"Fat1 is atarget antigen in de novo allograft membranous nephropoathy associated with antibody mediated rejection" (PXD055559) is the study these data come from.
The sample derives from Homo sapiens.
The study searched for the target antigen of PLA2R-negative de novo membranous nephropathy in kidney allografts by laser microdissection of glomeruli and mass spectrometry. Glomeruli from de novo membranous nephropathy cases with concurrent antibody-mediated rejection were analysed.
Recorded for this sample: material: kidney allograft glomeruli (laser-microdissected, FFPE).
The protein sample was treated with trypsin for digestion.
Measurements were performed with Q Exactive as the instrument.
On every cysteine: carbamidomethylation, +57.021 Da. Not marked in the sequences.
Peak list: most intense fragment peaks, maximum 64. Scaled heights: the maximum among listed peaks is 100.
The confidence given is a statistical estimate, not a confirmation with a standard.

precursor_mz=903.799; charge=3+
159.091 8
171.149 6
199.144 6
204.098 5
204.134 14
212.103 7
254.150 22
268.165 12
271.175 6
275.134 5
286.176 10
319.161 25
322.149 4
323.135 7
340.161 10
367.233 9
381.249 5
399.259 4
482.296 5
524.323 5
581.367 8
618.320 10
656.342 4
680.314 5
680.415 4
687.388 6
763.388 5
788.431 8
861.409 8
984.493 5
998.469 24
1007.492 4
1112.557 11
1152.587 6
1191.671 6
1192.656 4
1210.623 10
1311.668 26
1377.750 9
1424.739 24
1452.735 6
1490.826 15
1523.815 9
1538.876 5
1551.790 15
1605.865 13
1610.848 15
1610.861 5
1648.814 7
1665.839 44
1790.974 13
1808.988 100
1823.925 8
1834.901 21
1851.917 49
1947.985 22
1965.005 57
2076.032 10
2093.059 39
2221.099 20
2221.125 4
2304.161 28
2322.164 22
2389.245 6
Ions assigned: y2 (204.098), y3 (275.134), b2 (271.175), b5 (524.323), b6 (687.388), b7 (788.431), b12 (1452.735), b13 (1551.790), b14 (1665.839), b15 (1851.917), b16 (1965.005), b17 (2093.059), b18 (2221.125), b19 (2322.164), b2-NH3 (254.150), b14-NH3 (1648.814), b15-NH3 (1834.901), b16-NH3 (1947.985), b17-NH3 (2076.032), b19-H2O (2304.161), b19-H2O^2+ (1152.587), a12 (1424.739), a15 (1823.925), int(TIA-H2O) (268.165), int(TIA) (286.176), imm W (159.091)
Sequence: NK(+28.03)PGVYTKVCNYVNWIQQTIAAN [very likely]
Mods: dimethylation on K2
Share of listed intensity explained: 50%
Protein's organism: Sus scrofa
Order not fixed by the main ion series: N1-K2, P3-V5, K8-Y12, A22-N23